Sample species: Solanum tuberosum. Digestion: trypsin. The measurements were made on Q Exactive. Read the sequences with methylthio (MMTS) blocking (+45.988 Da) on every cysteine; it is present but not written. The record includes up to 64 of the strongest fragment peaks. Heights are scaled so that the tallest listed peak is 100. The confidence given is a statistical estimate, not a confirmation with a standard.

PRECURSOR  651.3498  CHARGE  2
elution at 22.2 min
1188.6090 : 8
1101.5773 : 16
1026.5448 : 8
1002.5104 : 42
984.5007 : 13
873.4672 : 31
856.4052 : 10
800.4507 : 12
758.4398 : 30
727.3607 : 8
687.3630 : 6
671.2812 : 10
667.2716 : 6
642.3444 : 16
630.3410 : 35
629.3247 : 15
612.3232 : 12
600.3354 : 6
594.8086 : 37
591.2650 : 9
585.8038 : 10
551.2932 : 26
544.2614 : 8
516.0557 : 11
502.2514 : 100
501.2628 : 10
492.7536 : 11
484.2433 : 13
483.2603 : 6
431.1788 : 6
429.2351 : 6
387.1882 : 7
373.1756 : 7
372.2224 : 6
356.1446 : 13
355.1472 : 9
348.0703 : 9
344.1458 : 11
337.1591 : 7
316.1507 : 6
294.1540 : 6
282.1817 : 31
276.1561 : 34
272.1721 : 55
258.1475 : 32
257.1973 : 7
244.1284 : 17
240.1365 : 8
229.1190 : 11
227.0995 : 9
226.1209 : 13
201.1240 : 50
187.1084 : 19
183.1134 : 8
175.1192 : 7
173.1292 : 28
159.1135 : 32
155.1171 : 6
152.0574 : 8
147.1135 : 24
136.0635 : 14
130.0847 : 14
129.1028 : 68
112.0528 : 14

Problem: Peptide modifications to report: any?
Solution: No, none to report.

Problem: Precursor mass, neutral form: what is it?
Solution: 1300.685 Da, found by subtracting 1.00728 from the m/z and multiplying the difference by 2.

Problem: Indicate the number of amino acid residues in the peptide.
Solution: It has 11 residues.

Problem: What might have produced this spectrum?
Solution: LSVEDKKPEEK [almost certain, 99%]

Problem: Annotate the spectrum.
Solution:
  147.11 y1
  276.16 y2
  502.25 y4
  630.34 y5
  758.44 y6
  873.47 y7
  1002.51 y8
  1101.58 y9
  551.29 y9(2+)
  1188.61 y10
  594.81 y10(2+)
  201.12 b2
  429.24 b4
  544.26 b5
  800.45 b7
  1026.54 b9
  129.10 y1-H2O
  130.08 y1-NH3
  258.15 y2-H2O
  387.19 y3-H2O
  484.24 y4-H2O
  984.50 y8-H2O
  492.75 y8-H2O(2+)
  585.80 y10-H2O(2+)
  183.11 b2-H2O
  282.18 b3-H2O
  173.13 a2
  642.34 p-H2O(2+)
  159.11 int(SV-CO)
  187.11 int(SV)
  229.12 int(VE)
  244.13 int(DK)
  257.20 int(KK)
  316.15 int(SVE)
  344.15 int(VED)
  356.14 int(PEE)
  372.22 int(DKK)
  431.18 int(SVED)
  501.26 int(EDKK)

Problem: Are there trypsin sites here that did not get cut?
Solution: It contains 1, located after K6.

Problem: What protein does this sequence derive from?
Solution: RanBD1 domain-containing protein (KY290_029378, A0ABQ7UKK6), residues 179 to 189 (shared; other genes: 1).